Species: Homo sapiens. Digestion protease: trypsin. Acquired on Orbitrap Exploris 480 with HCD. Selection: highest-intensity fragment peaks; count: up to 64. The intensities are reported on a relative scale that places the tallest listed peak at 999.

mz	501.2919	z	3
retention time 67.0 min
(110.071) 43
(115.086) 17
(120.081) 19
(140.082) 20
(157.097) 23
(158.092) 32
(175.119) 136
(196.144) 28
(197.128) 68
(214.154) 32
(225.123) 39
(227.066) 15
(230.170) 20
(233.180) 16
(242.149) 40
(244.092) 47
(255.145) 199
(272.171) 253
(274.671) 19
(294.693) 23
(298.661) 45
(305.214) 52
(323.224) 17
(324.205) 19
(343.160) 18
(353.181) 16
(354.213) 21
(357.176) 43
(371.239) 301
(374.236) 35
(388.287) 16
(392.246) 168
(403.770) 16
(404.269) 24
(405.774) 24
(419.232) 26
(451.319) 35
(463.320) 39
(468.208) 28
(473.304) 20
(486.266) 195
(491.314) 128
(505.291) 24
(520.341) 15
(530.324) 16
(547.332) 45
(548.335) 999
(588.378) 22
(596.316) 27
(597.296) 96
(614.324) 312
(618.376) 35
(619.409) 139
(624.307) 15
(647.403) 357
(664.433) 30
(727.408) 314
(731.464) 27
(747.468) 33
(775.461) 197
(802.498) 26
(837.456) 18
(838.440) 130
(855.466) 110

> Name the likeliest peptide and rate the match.
[+304.2071]-SVGVQLQDVPR
Confidence: 0.99

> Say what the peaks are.
int. VG = 157.097; y1-NH3+ = 158.092; y1+ = 175.119; int. VP = 197.128; int. QL-CO = 214.154; int. QL = 242.149; int. QD = 244.092; y2-NH3+ = 255.145; y2+ = 272.171; y5-H2O++ = 298.661; whole tag = 305.214; int. QDV = 343.160; y3-NH3+ = 354.213; int. LQD = 357.176; y3+ = 371.239; b1+ = 392.246; y7-H2O++ = 419.232; a2+ = 463.320; b2-H2O+ = 473.304; y4+ = 486.266; b2+ = 491.314; a3+ = 520.341; b3-H2O+ = 530.324; b3+ = 548.335; y5-H2O+ = 596.316; y5-NH3+ = 597.296; y5+ = 614.324; a4+ = 619.409; b4+ = 647.403; y6+ = 727.408; a5+ = 747.468; b5+ = 775.461; y7-H2O+ = 837.456; y7-NH3+ = 838.440; y7+ = 855.466

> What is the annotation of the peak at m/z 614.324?
The peak at m/z 614.324 belongs to y5+, i.e. the last 5 residues (QDVPR), charge 1+.

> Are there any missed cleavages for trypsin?
There are none.

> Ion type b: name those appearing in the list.
b1, b2, b3, b4 and b5.